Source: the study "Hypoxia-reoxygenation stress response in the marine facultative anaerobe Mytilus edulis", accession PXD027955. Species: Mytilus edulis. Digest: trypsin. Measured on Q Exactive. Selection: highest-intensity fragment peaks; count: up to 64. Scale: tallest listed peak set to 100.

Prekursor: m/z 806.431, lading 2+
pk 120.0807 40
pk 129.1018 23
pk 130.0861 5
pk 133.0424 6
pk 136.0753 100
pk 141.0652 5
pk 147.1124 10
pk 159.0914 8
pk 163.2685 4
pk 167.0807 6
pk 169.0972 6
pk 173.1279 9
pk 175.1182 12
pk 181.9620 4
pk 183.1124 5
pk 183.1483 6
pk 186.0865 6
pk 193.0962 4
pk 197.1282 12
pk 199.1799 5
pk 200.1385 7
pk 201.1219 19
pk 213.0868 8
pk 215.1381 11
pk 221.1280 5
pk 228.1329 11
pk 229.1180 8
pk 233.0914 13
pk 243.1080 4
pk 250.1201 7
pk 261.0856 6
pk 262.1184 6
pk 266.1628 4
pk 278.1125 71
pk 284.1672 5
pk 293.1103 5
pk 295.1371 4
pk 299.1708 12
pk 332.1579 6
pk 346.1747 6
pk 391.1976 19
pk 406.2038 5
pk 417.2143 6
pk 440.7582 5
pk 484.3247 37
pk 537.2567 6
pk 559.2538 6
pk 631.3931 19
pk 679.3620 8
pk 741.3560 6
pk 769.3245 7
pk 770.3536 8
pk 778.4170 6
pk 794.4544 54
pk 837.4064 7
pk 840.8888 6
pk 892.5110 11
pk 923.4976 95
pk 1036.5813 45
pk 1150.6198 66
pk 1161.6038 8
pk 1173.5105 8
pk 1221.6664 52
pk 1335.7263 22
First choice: YNLANIEYFPVLR
Estimated confidence: 99%
Modifications: none; Share of listed intensity explained: 68%; Bonds covered: 9 of 12
Explained peaks:
pk 120.0807 40 <immonium F>
pk 129.1018 23 <unknown>
pk 130.0861 5 <unknown>
pk 133.0424 6 <unknown>
pk 136.0753 100 <immonium Y>
pk 141.0652 5 <unknown>
pk 147.1124 10 <unknown>
pk 159.0914 8 <unknown>
pk 163.2685 4 <unknown>
pk 167.0807 6 <unknown>
pk 169.0972 6 <unknown>
pk 173.1279 9 <unknown>
pk 175.1182 12 <y1>
pk 181.9620 4 <unknown>
pk 183.1124 5 <unknown>
pk 183.1483 6 <unknown>
pk 186.0865 6 <int(AN)>
pk 193.0962 4 <unknown>
pk 197.1282 12 <int(PV)>
pk 199.1799 5 <unknown>
pk 200.1385 7 <int(NL-CO)>
pk 201.1219 19 <unknown>
pk 213.0868 8 <unknown>
pk 215.1381 11 <unknown>
pk 221.1280 5 <unknown>
pk 228.1329 11 <int(NL)>
pk 229.1180 8 <unknown>
pk 233.0914 13 <unknown>
pk 243.1080 4 <unknown>
pk 250.1201 7 <a2>
pk 261.0856 6 <b2-NH3>
pk 262.1184 6 <unknown>
pk 266.1628 4 <unknown>
pk 278.1125 71 <b2>
pk 284.1672 5 <unknown>
pk 293.1103 5 <int(EY)>
pk 295.1371 4 <unknown>
pk 299.1708 12 <int(NLA)>
pk 332.1579 6 <unknown>
pk 346.1747 6 <unknown>
pk 391.1976 19 <b3>
pk 406.2038 5 <unknown>
pk 417.2143 6 <unknown>
pk 440.7582 5 <unknown>
pk 484.3247 37 <y4>
pk 537.2567 6 <unknown>
pk 559.2538 6 <b5-NH3>
pk 631.3931 19 <y5>
pk 679.3620 8 <unknown>
pk 741.3560 6 <unknown>
pk 769.3245 7 <unknown>
pk 770.3536 8 <unknown>
pk 778.4170 6 <unknown>
pk 794.4544 54 <y6>
pk 837.4064 7 <unknown>
pk 840.8888 6 <unknown>
pk 892.5110 11 <unknown>
pk 923.4976 95 <y7>
pk 1036.5813 45 <y8>
pk 1150.6198 66 <y9>
pk 1161.6038 8 <unknown>
pk 1173.5105 8 <unknown>
pk 1221.6664 52 <y10>
pk 1335.7263 22 <unknown>